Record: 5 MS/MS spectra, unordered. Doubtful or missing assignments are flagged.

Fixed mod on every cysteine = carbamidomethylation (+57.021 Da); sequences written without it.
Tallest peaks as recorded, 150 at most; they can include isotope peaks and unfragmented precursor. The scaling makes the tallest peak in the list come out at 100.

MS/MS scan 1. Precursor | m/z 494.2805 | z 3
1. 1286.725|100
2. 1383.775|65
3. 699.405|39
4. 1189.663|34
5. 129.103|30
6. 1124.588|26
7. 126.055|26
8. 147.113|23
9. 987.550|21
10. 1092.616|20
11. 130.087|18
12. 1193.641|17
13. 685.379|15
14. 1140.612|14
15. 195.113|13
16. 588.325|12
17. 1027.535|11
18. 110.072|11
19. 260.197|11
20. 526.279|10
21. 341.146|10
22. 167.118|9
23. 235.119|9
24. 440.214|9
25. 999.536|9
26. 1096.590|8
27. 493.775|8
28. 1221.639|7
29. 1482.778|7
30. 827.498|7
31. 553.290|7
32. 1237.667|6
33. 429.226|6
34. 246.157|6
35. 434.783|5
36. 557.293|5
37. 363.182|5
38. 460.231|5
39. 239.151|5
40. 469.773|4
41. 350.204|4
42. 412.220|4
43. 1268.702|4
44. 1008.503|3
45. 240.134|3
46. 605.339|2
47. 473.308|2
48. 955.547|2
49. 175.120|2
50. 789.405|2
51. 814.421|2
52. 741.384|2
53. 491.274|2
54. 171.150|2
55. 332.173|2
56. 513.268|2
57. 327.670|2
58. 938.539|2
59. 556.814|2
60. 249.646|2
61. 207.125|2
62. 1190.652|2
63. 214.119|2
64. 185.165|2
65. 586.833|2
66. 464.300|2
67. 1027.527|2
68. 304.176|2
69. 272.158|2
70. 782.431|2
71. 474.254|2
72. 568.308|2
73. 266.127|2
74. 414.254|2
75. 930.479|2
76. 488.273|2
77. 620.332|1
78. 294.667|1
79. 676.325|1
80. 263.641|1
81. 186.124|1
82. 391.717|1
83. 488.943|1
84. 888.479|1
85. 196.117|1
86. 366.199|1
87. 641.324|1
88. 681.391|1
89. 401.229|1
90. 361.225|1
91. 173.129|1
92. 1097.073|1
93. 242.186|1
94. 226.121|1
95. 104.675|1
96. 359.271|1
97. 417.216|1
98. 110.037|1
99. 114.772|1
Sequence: PPPPHQKPENVLK [99%]
Bonds covered: 11 of 12; Termini: one end was not made by the enzyme; Order not shown by the fragments: P8-E9
Fragment annotation:
147.113 → y1 +K
260.197 → y2 +L
359.271 → y3 +V
473.308 → y4 +N
699.405 → y6 +PE
350.204 → y6^2
827.498 → y7 +K
414.254 → y7^2
955.547 → y8 +Q
1092.616 → y9 +H
1189.663 → y10 +P
1286.725 → y11 +P
1383.775 → y12 +P
195.113 → b2 +PP
526.279 → b5 +PPH
263.641 → b5^2
327.670 → b6^2 +Q
782.431 → b7 +K
391.717 → b7^2
1221.639 → b11
129.103 → y1-H2O
130.087 → y1-NH3
242.186 → y2-H2O
681.391 → y6-H2O
938.539 → y8-NH3
469.773 → y8-NH3^2
586.833 → y10-NH3^2
1268.702 → y11-H2O
167.118 → a2
1193.641 → a11
488.273 → parent-H2O^3
186.124 → internal NV-CO
207.125 → internal PH-CO
214.119 → internal NV
235.119 → internal PH
266.127 → internal HQ
332.173 → internal PPH
341.146 → internal PEN
429.226 → internal PPPH
440.214 → internal PENV
460.231 → internal PPHQ
491.274 → internal PHQK
588.325 → internal PPHQK
685.379 → internal PPPHQK
110.072 → imm. H
196.117 → b2 iso1

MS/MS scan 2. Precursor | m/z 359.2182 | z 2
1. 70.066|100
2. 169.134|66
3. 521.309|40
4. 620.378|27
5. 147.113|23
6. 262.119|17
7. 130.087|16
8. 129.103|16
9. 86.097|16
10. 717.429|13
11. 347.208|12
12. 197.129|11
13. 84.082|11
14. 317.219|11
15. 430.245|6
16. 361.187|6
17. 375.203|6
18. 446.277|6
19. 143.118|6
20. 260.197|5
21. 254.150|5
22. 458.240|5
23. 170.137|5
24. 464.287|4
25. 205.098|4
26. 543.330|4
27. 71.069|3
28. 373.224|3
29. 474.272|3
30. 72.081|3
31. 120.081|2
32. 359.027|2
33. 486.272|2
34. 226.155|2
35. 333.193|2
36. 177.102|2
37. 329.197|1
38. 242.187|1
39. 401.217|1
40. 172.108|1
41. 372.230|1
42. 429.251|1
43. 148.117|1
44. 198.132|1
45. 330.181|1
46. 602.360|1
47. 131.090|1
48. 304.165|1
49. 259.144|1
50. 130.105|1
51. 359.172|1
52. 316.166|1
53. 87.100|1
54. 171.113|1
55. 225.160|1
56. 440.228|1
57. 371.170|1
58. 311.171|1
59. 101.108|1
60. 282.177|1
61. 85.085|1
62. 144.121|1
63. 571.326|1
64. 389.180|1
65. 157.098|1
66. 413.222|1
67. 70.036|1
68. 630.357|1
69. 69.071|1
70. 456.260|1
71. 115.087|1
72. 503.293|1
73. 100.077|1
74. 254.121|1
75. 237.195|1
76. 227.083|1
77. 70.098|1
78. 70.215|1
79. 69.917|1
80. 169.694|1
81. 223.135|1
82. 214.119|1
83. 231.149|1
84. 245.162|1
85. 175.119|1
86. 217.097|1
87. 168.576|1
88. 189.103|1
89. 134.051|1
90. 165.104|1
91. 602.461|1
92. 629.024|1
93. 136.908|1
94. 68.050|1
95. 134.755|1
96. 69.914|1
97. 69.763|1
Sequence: PVGFGIK [99%]
Bonds covered: 6 of 6; Termini: one end was not made by the enzyme; Order not shown by the fragments: none
Fragment annotation:
147.113 → y1 +K
260.197 → y2 +I
317.219 → y3 +G
464.287 → y4 +F
521.309 → y5 +G
620.378 → y6 +V
197.129 → b2 +PV
254.150 → b3 +G
401.217 → b4 +F
458.240 → b5 +G
571.326 → b6 +I
129.103 → y1-H2O
130.087 → y1-NH3
242.187 → y2-H2O
446.277 → y4-H2O
440.228 → b5-H2O
169.134 → a2
226.155 → a3
373.224 → a4
430.245 → a5
543.330 → a6
717.429 → parent
143.118 → internal GI-CO
157.098 → internal VG
171.113 → internal GI
177.102 → internal GF-CO
205.098 → internal GF
262.119 → internal GFG
304.165 → internal VGF
361.187 → internal VGFG
375.203 → internal GFGI
70.066 → imm. P
72.081 → imm. V
84.082 → imm. K-NH3
86.097 → imm. L/I
101.108 → imm. K
120.081 → imm. F
71.069 → imm. P iso1
85.085 → imm. K-NH3 iso1
87.100 → imm. L/I iso1
130.105 → y1-H2O iso1
131.090 → y1-NH3 iso1
144.121 → internal GI-CO iso1
148.117 → y1 iso1
170.137 → a2 iso1
198.132 → b2 iso1

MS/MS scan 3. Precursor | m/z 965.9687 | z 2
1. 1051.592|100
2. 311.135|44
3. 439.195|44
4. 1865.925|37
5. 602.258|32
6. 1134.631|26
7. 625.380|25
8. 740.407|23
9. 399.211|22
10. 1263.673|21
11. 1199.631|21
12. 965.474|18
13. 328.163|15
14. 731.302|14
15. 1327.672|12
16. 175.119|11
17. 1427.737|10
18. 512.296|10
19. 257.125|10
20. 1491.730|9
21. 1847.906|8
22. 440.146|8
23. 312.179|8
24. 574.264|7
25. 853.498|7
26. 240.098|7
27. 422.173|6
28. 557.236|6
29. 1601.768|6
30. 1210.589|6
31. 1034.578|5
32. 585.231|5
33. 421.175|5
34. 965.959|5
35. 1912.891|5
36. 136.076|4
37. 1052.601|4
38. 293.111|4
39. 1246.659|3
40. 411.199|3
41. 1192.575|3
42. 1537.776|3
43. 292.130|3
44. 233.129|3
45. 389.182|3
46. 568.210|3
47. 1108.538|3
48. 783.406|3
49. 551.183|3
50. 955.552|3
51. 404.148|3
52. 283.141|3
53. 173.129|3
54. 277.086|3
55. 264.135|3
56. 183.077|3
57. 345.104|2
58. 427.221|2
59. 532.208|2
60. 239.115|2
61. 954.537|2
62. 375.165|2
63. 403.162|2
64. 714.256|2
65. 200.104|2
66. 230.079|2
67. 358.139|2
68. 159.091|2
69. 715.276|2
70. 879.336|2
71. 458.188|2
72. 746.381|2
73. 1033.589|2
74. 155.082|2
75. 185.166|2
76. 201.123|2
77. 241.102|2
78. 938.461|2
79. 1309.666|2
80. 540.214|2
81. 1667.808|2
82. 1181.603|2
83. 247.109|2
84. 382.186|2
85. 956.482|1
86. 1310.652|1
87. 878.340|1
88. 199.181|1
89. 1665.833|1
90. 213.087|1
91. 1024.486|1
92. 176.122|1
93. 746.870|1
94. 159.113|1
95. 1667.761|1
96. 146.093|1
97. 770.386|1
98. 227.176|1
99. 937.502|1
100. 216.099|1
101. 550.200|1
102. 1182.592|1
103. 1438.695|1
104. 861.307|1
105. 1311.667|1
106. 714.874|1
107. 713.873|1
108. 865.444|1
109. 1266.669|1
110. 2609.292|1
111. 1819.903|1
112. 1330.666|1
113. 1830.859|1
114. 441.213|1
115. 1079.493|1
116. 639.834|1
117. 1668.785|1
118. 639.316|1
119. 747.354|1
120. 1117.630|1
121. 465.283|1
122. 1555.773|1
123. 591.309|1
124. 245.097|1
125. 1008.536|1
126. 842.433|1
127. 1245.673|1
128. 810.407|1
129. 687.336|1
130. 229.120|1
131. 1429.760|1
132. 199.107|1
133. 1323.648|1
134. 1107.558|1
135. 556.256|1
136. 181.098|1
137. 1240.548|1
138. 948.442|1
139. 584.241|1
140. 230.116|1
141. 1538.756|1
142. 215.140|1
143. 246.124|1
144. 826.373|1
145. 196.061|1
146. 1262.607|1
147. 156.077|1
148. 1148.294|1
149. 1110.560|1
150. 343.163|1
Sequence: QAQQ[Deamidated]YEMPTIDLLSHR [70%]; or QAQQYEMPTIDLLSHR picked at isotope +1 [15%]; or another sequence or form [15%]
The extra dalton could be deamidation or an isotope peak.
Fragment annotation under the best match:
175.119 → y1 +R
312.179 → y2 +H
399.211 → y3 +S
512.296 → y4 +L
625.380 → y5 +L
740.407 → y6 +D
853.498 → y7 +I
954.537 → y8 +T
1051.592 → y9 +P
200.104 → b2 +QA
328.163 → b3 +Q
382.186 → y3-NH3
1033.589 → y9-H2O
183.077 → b2-NH3
311.135 → b3-NH3
439.195 → b4-H2O
602.258 → b5-H2O
731.302 → b6-H2O
1601.768 → b14-H2O
173.129 → internal LS-CO
181.098 → internal PT-H2O
199.107 → internal PT
199.181 → internal LL-CO
201.123 → internal LS
215.140 → internal TI
227.176 → internal LL
229.120 → internal ID
293.111 → internal Q[Deamidated]Y
421.175 → internal QQ[Deamidated]Y
427.221 → internal PTID
136.076 → imm. Y
176.122 → y1 iso1
1052.601 → y9 iso1

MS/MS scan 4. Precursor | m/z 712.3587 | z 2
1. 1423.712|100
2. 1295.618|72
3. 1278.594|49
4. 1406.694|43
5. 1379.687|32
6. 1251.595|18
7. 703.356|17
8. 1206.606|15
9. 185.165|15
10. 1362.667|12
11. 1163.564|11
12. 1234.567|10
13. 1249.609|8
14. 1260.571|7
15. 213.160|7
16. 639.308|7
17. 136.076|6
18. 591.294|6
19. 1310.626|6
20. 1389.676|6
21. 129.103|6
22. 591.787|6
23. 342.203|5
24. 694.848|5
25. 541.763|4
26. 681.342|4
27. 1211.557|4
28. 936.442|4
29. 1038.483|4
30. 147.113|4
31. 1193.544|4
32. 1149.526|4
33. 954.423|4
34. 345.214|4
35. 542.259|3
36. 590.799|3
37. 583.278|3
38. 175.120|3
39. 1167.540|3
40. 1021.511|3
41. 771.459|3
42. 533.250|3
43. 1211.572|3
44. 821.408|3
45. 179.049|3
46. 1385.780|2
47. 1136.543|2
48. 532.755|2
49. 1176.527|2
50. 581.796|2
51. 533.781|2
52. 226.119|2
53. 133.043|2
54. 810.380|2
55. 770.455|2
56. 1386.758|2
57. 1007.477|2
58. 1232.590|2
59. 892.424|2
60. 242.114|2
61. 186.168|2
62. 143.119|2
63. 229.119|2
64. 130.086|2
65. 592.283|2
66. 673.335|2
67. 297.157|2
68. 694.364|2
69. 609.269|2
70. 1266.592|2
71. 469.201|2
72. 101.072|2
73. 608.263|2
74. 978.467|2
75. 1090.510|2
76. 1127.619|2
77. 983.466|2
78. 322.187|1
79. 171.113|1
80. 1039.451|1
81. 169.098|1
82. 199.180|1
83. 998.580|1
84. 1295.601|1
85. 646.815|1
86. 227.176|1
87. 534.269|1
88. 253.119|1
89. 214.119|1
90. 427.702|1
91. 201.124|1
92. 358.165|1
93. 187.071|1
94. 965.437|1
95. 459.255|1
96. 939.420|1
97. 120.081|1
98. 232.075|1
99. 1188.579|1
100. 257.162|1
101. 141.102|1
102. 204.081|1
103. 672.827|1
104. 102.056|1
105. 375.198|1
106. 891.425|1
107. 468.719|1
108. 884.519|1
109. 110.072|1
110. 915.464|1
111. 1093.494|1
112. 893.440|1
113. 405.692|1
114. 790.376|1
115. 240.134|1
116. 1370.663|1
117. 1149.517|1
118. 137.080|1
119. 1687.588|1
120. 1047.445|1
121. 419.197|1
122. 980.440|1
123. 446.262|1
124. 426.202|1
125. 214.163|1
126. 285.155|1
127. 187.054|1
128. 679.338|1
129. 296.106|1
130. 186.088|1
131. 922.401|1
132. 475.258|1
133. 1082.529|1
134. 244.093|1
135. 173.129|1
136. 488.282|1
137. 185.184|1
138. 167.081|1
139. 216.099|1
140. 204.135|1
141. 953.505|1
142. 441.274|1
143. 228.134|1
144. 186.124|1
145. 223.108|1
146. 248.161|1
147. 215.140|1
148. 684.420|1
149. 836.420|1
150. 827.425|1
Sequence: IVEVEVTQLNNK + a calcium ion in place of two protons (+37.947 Da) (site open) [75%]; or another sequence or form [25%]
Fragment annotation:
147.113 → y1 +K
375.198 → y3 +NN
488.282 → y4 +L
1082.529 → y9
541.763 → y9^2
1211.557 → y10 +E
1310.626 → y11 +V
213.160 → b2 +IV
342.203 → b3 +E
441.274 → b4 +V
608.263 → b5 +E[Cation:Ca]
936.442 → b8 +VTQ
1163.564 → b10 +LN
129.103 → y1-H2O
130.086 → y1-NH3
965.437 → y8-H2O
532.755 → y9-H2O^2
533.250 → y9-NH3^2
1193.544 → y10-H2O
646.815 → y11-H2O^2
1260.571 → b11-NH3
185.165 → a2
703.356 → parent-H2O^2
1423.712 → parent
101.072 → imm. Q
102.056 → imm. E
214.163 → b2 iso1

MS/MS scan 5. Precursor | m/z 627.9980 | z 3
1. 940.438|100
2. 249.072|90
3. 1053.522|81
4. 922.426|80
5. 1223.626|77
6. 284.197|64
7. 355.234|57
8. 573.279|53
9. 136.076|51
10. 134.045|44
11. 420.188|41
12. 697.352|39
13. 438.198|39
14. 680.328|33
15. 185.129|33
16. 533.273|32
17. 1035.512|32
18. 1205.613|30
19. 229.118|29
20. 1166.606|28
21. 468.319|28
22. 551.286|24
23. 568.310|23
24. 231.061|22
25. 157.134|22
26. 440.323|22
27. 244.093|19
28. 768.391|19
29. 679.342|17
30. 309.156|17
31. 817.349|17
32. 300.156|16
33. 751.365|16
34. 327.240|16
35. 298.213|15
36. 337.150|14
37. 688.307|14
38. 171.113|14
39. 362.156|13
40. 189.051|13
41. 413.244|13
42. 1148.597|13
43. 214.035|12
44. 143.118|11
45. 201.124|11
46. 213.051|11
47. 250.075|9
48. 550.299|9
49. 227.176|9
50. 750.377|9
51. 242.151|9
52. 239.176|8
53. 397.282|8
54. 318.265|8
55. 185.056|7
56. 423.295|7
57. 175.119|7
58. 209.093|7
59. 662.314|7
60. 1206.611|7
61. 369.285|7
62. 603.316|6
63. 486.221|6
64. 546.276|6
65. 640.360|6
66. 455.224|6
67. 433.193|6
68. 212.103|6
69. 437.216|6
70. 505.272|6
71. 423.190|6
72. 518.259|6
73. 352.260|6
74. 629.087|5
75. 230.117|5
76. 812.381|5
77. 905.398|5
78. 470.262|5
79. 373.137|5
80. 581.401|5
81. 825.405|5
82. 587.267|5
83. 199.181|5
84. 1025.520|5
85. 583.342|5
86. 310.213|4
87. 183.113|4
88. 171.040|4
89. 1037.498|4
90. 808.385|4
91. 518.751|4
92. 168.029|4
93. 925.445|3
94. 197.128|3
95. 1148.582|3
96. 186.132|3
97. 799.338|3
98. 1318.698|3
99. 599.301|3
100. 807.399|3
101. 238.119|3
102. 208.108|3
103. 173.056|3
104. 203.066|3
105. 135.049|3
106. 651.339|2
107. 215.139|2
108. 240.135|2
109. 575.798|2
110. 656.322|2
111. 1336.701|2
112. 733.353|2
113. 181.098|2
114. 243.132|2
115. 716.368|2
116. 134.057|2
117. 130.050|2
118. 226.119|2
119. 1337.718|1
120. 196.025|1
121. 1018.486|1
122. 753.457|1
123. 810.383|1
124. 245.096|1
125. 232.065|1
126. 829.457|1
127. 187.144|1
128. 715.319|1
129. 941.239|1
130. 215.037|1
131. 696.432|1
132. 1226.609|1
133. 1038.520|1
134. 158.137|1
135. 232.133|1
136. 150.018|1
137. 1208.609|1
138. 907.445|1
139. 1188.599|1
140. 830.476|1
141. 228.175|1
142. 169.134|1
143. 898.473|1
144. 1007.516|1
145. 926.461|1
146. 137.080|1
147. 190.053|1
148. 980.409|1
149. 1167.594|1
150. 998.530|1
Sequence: QPGATLEAGDILGILALDD [99%]
Bonds covered: 15 of 18; Termini: one end was not made by the enzyme; Order not shown by the fragments: Q1-P2, G3-T5
Fragment annotation:
134.045 → y1 +D
249.072 → y2 +D
362.156 → y3 +L
433.193 → y4 +A
546.276 → y5 +L
226.119 → b2 +QP
455.224 → b5 +GAT
568.310 → b6 +L
697.352 → b7 +E
768.391 → b8 +A
825.405 → b9 +G
940.438 → b10 +D
1053.522 → b11 +I
1166.606 → b12 +L
1223.626 → b13 +G
1336.701 → b14 +I
231.061 → y2-H2O
208.108 → b2-H2O
209.093 → b2-NH3
337.150 → b4-NH3
437.216 → b5-H2O
438.198 → b5-NH3
550.299 → b6-H2O
551.286 → b6-NH3
679.342 → b7-H2O
680.328 → b7-NH3
750.377 → b8-H2O
751.365 → b8-NH3
807.399 → b9-H2O
808.385 → b9-NH3
922.426 → b10-H2O
1035.512 → b11-H2O
1148.597 → b12-H2O
1205.613 → b13-H2O
1318.698 → b14-H2O
143.118 → internal LG-CO
157.134 → internal LA-CO
171.113 → internal LG
173.056 → internal GD
185.129 → internal LA
187.144 → internal TL-CO
197.128 → internal TL-H2O
199.181 → internal IL-CO
201.124 → internal DI-CO
215.139 → internal TL
227.176 → internal IL
229.118 → internal DI
243.132 → internal LE
244.093 → internal AGD
284.197 → internal ILG
298.213 → internal ILA
300.156 → internal ALD
355.234 → internal GILA
373.137 → internal EAGD
397.282 → internal ILGI
135.049 → y1 iso1
158.137 → internal LA-CO iso1
186.132 → internal LA iso1
232.065 → y2-H2O iso1
245.096 → internal AGD iso1
250.075 → y2 iso1
1206.611 → b13-H2O iso1

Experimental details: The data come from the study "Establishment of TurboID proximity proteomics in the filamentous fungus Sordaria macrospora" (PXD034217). Organism(s): Sordaria macrospora. The study establishes TurboID-based proximity labeling (BioID) in the filamentous fungus Sordaria macrospora, using the STRIPAK complex interactor SCI1 as bait. Four biological replicates of a deletion strain complemented with SCI1-TurboID and four of a control strain expressing free TurboID were biotin-boosted, and biotinylated proteins were affinity-enriched and quantified label-free. Proteins were cut into peptides with trypsin. Acquisition instrument: Q Exactive HF. Where isotope peaks gave a fragment's charge, it was converted to its singly charged m/z.